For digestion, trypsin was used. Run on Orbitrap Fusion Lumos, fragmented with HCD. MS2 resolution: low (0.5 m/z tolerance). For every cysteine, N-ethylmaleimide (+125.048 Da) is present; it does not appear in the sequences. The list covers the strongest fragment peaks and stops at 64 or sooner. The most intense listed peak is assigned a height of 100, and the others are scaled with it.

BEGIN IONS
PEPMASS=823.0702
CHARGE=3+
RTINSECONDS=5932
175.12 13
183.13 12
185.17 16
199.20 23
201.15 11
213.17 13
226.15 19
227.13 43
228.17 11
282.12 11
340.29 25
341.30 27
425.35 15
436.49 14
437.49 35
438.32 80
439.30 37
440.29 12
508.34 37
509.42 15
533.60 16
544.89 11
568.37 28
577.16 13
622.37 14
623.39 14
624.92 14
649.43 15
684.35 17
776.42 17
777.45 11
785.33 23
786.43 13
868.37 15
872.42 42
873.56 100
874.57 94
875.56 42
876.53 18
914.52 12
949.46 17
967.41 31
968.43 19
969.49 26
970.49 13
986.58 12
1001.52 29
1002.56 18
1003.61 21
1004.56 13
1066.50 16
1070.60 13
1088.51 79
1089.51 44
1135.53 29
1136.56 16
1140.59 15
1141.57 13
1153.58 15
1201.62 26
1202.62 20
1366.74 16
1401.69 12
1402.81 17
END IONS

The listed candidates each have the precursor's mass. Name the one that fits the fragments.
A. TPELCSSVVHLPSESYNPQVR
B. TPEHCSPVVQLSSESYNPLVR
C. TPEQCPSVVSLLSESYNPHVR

TPEQCPSVVSLLSESYNPHVR (C). Counting the matched b and y ions gives 6 for A, 6 for B and 19 for C.

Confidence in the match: 0.99
Interpreted peaks: y9 1088.51 | y9 isotope 1089.51 | y7 872.42 | y4 508.34 | b8 967.41 | y8 1001.52 | b10-H2O or y19 2+ 1135.53 | b10-H2O 2+ 568.37 | y10 1201.62 | b2 199.20 | y6 785.33 | y10 isotope 1202.62 | b8 isotope 968.43 | y8 isotope 1002.56 | b8-H2O 949.46 | b5 684.35 | b9 1066.50 | b10 1153.58 | b7 868.37 | y4 isotope 509.42 | b11-H2O 2+ 624.92 | y5 622.37 | y1 175.12 | b10 2+ 577.16 | y6 isotope 786.43 | y18 2+ or y9-H2O 1070.60 | y12 1401.69 | b16-H2O 2+ 914.52 | y9 2+ 544.89